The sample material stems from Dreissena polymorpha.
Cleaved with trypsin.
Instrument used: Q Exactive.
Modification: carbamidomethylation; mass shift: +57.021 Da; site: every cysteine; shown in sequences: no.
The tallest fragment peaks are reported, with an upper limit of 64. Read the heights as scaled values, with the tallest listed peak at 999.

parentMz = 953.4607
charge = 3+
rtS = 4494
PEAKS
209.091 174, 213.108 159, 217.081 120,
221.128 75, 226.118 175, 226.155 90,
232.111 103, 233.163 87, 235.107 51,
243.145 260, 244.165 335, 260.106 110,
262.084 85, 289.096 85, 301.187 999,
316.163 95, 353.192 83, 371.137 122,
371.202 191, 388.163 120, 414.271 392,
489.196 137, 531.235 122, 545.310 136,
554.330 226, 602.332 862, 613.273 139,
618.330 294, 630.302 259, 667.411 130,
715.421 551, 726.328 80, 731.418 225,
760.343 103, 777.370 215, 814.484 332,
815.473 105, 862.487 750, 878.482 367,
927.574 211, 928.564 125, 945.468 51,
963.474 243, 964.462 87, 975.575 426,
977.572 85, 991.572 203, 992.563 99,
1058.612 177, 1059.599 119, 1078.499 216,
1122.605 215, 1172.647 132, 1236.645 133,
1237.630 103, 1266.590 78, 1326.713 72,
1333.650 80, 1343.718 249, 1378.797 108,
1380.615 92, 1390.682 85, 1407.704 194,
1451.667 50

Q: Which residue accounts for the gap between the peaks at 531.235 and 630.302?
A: The residue matching the gap of 99.067 is valine (V), residue mass 99.068.

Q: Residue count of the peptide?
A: Residues: 26.

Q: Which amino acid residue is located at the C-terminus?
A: Lysine (K)

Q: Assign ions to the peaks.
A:
244.165	y(2)
301.187	y(3)
414.271	y(4)
545.310	y(5)
602.332	y(6)
715.421	y(7)
862.487	y(8)
975.575	y(9)
1122.605	y(10)
1236.645	y(11)
1407.704	y(13)
243.145	b(2)
371.202	b(3)
531.235	b(4)
630.302	b(5)
777.370	b(6)
963.474	b(8)
1078.499	b(9)
1266.590	b(11)
1380.615	b(12)
1451.667	b(13)
726.328	b(13) 2+
226.155	y(2)-H2O
1058.612	y(10)-CH4SO
1172.647	y(11)-CH4SO
1333.650	y(12)-NH3
1343.718	y(13)-CH4SO
1390.682	y(13)-NH3
226.118	b(2)-NH3
353.192	b(3)-H2O
613.273	b(5)-NH3
760.343	b(6)-NH3
945.468	b(8)-H2O
217.081	internal DT
232.111	internal CV-CO
235.107	internal FS
260.106	internal CV
262.084	internal NM[Oxidation]
289.096	internal QC
388.163	internal QCV

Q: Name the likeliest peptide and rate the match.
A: NKQCVFSVDTSNAGNNM[Oxidation]LFIGMIGPK
Confidence in the match: 98%
Also possible: nothing close

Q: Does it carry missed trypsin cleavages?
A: 1 missed, following K2.

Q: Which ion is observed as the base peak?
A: The signal at m/z 301.187 is annotated y(3): the last 3 residues (GPK), charge 1+.

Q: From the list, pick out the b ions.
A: b2, b3, b4, b5, b6, b8, b9, b11, b12 and b13.